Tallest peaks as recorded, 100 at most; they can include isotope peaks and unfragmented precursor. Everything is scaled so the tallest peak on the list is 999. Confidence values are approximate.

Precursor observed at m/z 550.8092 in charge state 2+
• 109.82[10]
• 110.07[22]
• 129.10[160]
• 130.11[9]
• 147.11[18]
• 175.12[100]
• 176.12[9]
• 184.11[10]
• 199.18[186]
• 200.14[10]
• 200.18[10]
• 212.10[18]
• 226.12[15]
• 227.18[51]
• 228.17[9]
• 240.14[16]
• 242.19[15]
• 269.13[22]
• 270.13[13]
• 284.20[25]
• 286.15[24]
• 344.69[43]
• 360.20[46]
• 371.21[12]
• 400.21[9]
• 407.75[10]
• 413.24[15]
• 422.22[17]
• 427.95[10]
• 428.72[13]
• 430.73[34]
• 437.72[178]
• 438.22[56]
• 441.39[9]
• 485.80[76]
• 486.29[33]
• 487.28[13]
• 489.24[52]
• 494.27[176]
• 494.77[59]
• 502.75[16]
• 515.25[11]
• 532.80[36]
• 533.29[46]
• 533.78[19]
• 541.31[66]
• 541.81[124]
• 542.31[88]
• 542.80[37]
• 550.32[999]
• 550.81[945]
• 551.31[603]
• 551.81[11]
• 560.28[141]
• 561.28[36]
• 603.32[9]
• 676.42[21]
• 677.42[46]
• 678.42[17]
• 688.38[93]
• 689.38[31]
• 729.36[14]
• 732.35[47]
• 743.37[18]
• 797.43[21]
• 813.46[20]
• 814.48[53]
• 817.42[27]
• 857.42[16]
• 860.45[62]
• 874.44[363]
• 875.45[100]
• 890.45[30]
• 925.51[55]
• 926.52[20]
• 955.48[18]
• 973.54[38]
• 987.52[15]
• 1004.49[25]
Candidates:
1. LIGEKAEGGAR [secure, 99%]
Chemical formula: C46H81N15O16; Calculated mass: 1099.5986 Da; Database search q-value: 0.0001; Source protein: S-adenosylmethionine:tRNA ribosyltransferase-isomerase (queA, A0A8S0WG88); Protein's organism: Acididesulfobacillus acetoxydans; Residues the ladder does not order: G8-A10
Annotated peaks: 175.12 -> y1, 176.12 -> y1 13C, 199.18 -> a2, 200.18 -> a2 13C, 227.18 -> b2, 284.20 -> b3, 286.15 -> y3-NH3, 344.69 -> y7²⁺, 360.20 -> y4, 400.21 -> y8-H2O²⁺, 413.24 -> b4, 428.72 -> y9-H2O²⁺, 437.72 -> y9²⁺, 438.22 -> y9²⁺ 13C, 489.24 -> y5, 494.27 -> y10²⁺, 494.77 -> y10²⁺ 13C, 541.81 -> precursor-H2O²⁺, 542.31 -> precursor-H2O²⁺ 13C, 542.80 -> precursor-H2O²⁺ 13C2, 550.81 -> precursor²⁺, 551.31 -> precursor²⁺ 13C, 560.28 -> y6, 561.28 -> y6 13C, 688.38 -> y7, 689.38 -> y7 13C, 817.42 -> y8, 857.42 -> y9-NH3, 874.44 -> y9, 875.45 -> y9 13C

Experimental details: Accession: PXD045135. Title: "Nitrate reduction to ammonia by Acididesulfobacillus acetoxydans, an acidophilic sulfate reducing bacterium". The sample was prepared from Acididesulfobacillus acetoxydans. Sample conditions: strain: DSM 29876; material: cells; medium: anoxic basal medium with glycerol and yeast extract; time: mid-exponential phase; treatment: nitrate as electron acceptor (20 mM nitrate). enzyme=trypsin. Mass spectrometer Orbitrap Exploris 480, fragmentation HCD.